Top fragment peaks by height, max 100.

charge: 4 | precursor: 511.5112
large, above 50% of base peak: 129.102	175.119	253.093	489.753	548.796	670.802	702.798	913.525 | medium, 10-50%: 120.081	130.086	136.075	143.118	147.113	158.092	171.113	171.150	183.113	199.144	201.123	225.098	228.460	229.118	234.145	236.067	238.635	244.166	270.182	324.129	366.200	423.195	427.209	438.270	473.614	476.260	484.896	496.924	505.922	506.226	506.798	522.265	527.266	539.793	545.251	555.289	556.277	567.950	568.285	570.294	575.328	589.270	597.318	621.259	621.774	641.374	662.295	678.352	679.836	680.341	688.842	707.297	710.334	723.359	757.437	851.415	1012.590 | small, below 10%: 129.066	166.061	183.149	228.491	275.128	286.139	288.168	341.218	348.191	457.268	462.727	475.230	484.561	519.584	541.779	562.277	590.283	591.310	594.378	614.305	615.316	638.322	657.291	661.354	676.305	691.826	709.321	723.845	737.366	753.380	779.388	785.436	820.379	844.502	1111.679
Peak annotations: y1-H2O 129.102 | y1-NH3 130.086 | Imm-Y 136.075 | y1 147.113 | a2 201.123 | b2 229.118 | y2 234.145 | y3 348.191 | y16^3 567.950 | y16^3 isotope 568.285 | b7-NH3 638.322 | y13^2 723.359 | y6 753.380 | y16^2 851.415
Peptide call: LDLGAQGKGQGHQYELNSK (0.90)
Formula: C87H139N27O30; Monoisotopic mass: 2042.0181 Da; Precursor mass error: -1.2 ppm; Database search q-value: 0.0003; Source protein: E3 SUMO-protein ligase CBX4 (CBX4, O00257); Position in protein: 107-125; Species: Homo sapiens; Observed mass: 2042.016 Da; Order not shown by the fragments: L1-D2, G4-Q6, G7-Q13, Y14-L16
Looks chimeric with: DHAVVVGVYRPPPK [z=3] - y2 244.166 | b2 253.093 | b3 324.129 | y3 341.218 | b4 423.195 | y4 438.270 | b5 522.265 | y6 757.437 | y8 913.525 | y9 1012.590

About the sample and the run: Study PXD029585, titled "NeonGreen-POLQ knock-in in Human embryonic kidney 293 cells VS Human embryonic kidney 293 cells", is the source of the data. The material is from Homo sapiens. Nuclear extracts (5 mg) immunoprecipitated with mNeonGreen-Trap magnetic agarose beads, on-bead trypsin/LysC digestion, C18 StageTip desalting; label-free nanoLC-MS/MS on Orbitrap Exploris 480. Conditions of this sample: strain: HEK-293T; material: nuclear extract; extract: mNeonGreen-Trap immunoprecipitation. The protease used was trypsin. Instrument: Orbitrap Exploris 480, HCD.